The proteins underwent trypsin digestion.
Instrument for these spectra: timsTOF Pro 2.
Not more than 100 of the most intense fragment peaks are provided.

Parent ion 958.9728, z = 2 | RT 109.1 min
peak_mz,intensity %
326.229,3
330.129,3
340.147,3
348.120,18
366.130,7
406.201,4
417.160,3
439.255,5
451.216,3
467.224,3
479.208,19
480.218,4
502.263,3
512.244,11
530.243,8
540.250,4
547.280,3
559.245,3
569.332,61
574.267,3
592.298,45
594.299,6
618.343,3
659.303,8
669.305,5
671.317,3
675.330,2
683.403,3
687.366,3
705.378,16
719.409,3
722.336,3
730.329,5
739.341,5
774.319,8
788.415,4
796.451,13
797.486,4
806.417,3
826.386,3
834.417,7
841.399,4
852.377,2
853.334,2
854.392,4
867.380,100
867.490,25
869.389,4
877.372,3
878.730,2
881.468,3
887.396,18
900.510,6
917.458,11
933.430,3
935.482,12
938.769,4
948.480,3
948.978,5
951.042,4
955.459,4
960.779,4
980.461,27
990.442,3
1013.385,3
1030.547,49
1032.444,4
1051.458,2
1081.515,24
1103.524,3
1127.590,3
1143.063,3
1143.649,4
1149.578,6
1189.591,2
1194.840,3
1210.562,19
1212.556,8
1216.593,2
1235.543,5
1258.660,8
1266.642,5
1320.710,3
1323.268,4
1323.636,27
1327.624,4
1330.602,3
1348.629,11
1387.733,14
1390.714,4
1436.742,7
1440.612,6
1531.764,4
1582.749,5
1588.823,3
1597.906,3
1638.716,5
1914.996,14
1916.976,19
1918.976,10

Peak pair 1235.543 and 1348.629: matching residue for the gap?
Gap 113.086: leucine or isoleucine (L/I), residue mass 113.084.

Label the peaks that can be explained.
{"b3": 330.129, "b4": 417.160, "IPDL internal": 439.255, "b5-H2O": 512.244, "b5": 530.243, "y5": 569.332, "b7": 774.319, "y7": 796.451, "y8": 867.490, "b8-H2O": 869.389, "b8": 887.396, "y9": 1030.547, "b9-H2O": 1032.444, "y10": 1143.649, "b11": 1235.543, "y11": 1258.660, "b12-H2O": 1330.602, "b12": 1348.629, "y12": 1387.733}

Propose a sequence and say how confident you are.
1. AEESIEDIYANIPDLPK, probability 0.99
Likely co-fragmented peptide: DSYLILETLPTEYDSR/2 at m/z 957.97, with b3 366.130, b5 592.298, b6 705.378, b7 834.417, y7 867.380, y8 980.461, y9 1081.515, y10 1210.562, y11 1323.636